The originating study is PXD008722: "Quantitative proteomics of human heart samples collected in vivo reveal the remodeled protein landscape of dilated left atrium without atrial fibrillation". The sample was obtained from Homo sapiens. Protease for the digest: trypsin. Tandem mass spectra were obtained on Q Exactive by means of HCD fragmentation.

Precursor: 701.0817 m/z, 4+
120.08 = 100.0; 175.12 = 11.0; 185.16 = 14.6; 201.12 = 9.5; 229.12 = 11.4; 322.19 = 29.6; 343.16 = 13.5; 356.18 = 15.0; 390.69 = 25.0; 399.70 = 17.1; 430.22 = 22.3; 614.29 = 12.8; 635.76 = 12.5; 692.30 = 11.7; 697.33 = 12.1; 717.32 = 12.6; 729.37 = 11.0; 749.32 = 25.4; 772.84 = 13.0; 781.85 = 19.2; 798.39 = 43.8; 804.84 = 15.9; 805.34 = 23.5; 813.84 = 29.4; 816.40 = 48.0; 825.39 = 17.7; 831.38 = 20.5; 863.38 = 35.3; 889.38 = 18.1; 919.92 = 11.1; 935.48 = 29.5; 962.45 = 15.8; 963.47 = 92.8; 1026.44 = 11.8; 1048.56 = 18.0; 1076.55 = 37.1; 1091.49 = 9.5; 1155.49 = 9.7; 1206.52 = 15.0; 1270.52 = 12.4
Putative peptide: RLC[Carbamidomethyl]PTTSFLVENLDEHQM[Oxidation]YEFR 99%
Calculated mass: 2800.2949 Da
Precursor error: +1.0 ppm
Bond coverage: 15 of 21
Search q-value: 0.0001
Organism: Homo sapiens
Observed mass: 2800.298 Da
Order not shown by the fragments: R1-C3, P4-T6, Q17-M18, Y19-E20
Identified fragments: imm F 120.08 | y1 175.12 | internal VE-28 201.12 | internal VE 229.12 | y2 322.19 | internal VEN 343.16 | b6-18^2+ 356.18 | b7-18^2+ 399.70 | b3 430.22 | y4 614.29 | y9^2+ 635.76 | y10^2+ 692.30 | y5-64 697.33 | y11-64^2+ 717.32 | b6 729.37 | y11^2+ 749.32 | y12-64^2+ 781.85 | b7-18 798.39 | y12-18^2+ 804.84 | y12-17^2+ 805.34 | y12^2+ 813.84 | b7 816.40 | y6-64 825.39 | y13-64^2+ 831.38 | y13^2+ 863.38 | y6 889.38 | y14^2+ 919.92 | a8 935.48 | y7-64 962.45 | b8 963.47 | y7 1026.44 | a9 1048.56 | b9 1076.55 | y8-64 1091.49 | y8 1155.49 | y9-64 1206.52 | y9 1270.52